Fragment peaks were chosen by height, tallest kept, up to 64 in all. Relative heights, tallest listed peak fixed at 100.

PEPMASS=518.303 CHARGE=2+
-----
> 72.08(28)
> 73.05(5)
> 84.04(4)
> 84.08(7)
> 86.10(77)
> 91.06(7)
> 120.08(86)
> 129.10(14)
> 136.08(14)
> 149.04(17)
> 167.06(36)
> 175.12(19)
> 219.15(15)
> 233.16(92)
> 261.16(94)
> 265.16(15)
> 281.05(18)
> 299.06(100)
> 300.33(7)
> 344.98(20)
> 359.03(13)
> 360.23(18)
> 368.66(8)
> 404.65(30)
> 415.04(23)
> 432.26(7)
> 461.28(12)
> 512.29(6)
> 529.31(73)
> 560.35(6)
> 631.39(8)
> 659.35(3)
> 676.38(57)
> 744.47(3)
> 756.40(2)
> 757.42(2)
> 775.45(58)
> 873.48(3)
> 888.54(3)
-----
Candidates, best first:
#1 FLVFPSLGR - secure, 99%
Chemical formula: C51H78N12O11
Calculated mass: 1034.5913 Da
Taxon: Mus musculus
Neutral mass: 1034.591 Da
Residues the ladder does not order: F1-L2, S6-G8
Fragment annotation:
  175.12 y1
  432.26 y4
  529.31 y5
  265.16 y5++
  676.38 y6
  775.45 y7
  261.16 b2
  360.23 b3
  512.29 y5-NH3
  659.35 y6-NH3
  233.16 a2
  72.08 immonium V
  86.10 immonium L/I
  120.08 immonium F

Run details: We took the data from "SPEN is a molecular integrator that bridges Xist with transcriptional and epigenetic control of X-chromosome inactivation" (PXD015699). In terms of species, the sample is from Mus musculus. Sample conditions: material: nuclear extract; extract: GFP-trap immunoprecipitate. Proteins were proteolysed with trypsin. Fragmentation was carried out by HCD, with Q Exactive HF-X as the instrument.